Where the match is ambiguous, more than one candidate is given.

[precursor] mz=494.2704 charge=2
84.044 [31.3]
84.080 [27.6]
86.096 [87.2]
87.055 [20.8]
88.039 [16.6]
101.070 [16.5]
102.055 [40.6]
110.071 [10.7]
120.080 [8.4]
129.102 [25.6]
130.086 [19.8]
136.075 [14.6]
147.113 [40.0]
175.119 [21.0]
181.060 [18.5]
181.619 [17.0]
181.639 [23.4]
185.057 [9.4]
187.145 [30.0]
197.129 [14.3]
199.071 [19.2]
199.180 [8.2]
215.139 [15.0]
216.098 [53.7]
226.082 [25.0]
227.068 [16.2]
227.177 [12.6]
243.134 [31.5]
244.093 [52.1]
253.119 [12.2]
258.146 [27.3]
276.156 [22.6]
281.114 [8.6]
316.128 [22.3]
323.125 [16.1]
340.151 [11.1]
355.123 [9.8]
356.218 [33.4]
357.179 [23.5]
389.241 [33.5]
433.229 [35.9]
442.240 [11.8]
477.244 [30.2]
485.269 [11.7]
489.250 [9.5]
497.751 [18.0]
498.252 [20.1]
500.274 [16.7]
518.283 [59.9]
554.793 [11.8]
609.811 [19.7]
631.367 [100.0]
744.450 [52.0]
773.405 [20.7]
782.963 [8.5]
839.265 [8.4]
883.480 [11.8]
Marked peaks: immonium E-H2O 84.04, immonium K-NH3 84.08, immonium L/I 86.10, a1 87.06, immonium E 102.06, y1-H2O 129.10, y1-NH3 130.09, y1 147.11, internal LI-CO 199.18, internal EL-CO 215.14, a2 216.10, b2-H2O 226.08, b2-NH3 227.07, internal LI 227.18, internal EL 243.13, b2 244.09, y2-H2O 258.15, y2 276.16, b3-NH3 340.15, internal ELI 356.22, b3 357.18, y3 389.24, precursor-H2O²⁺ 485.27, y4-H2O 500.27, y4 518.28, y5 631.37, y6 744.45
Proposed sequence: NELIELEK
Estimated probability: 99%
Alternative assignments: none in contention
Monoisotopic mass: 986.5284 Da; Precursor error: -2.2 ppm; Matched intensity: 64%; Bonds covered: 6 of 7; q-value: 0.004

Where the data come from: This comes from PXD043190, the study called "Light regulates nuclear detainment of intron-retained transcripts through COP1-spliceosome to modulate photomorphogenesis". Taxon: Arabidopsis thaliana. Immunoprecipitation of tagged DCS proteins, on-bead Lys-C/trypsin digestion, StageTip cleanup; Easy-nLC 1200 with a 35 cm C18 column, 75 min gradient; Orbitrap Eclipse DDA with HCD fragmentation and ion-trap MS2. Conditions of this sample: genotype: DCS1 overexpression (YFP tag); treatment: immunoprecipitation bait DCS1 (YFP tag). Cleaved with trypsin. These are HCD spectra.